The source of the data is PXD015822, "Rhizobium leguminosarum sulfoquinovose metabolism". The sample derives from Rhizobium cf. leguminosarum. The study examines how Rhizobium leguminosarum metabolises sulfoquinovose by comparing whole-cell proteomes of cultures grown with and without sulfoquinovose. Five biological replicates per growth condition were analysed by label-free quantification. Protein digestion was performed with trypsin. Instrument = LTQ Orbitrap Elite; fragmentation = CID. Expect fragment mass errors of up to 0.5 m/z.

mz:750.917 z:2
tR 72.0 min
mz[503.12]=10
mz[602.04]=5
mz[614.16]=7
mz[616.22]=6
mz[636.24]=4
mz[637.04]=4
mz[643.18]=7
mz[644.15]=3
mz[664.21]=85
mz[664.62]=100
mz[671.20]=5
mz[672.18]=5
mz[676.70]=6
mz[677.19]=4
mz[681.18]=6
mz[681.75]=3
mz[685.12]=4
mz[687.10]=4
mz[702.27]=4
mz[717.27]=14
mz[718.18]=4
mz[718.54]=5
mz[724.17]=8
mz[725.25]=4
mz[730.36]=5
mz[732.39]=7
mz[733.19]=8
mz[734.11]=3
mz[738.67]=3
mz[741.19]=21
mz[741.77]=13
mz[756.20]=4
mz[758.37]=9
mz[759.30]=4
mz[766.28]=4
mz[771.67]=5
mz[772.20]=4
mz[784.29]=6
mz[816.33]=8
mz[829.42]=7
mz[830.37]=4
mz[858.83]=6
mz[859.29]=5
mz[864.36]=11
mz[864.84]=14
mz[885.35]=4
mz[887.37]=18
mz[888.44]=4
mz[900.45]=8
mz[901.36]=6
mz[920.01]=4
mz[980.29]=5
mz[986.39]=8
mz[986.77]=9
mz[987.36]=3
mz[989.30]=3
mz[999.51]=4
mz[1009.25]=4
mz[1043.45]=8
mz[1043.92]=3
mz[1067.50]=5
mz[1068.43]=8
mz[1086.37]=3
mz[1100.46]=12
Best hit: SAEIGGVAVTIN(+0.98)GIAK [very likely, 85%]
Elemental formula: C65H113N17O23
Monoisotopic mass: 1499.8195 Da
Bonds covered: 8 of 15
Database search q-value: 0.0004
Observed mass: 1499.819 Da
Stretches of unproven order: S1-I4, N12-K16
Assigned peaks: y5 at 503.12, y6 at 616.22, y7 at 717.27, y8 at 816.33, y9 at 887.37, y10 at 986.39, y11 at 1043.45, y12 at 1100.46, b7 at 614.16, b8 at 685.12, b9 at 784.29, b10 at 885.35, b9-H2O at 766.28, parent-H2O++ at 741.77, y7 iso1 at 718.18, y9 iso1 at 888.44